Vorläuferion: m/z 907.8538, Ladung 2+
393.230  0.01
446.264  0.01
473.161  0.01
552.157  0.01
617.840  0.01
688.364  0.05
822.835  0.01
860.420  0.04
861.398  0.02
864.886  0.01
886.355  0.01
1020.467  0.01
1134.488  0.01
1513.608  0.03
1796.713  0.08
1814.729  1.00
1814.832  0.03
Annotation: 393.230 [y3 +FAR]; 688.364 [y6 +TGH]; 1134.488 [y10]
First choice: (cam)-GGEGC(cam)YNC(cam)GDTGHFAR
Chance of being right: 0.30
Alternative assignments: GGE(cam)GC(cam)YNC(cam)GDTGHFAR [0.05]
These differ only in where the modification sits.
Neutral mass: 1813.693 Da

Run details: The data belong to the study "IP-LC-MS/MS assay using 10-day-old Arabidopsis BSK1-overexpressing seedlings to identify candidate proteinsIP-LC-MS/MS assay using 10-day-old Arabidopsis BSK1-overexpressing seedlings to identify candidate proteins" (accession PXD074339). The sample was taken from Arabidopsis thaliana. Experimental condition: material: seedlings; time: 10 days; extract: anti-GFP immunoprecipitation. Proteolysis: trypsin. Fragment spectra were generated by CID and measured on timsTOF Pro.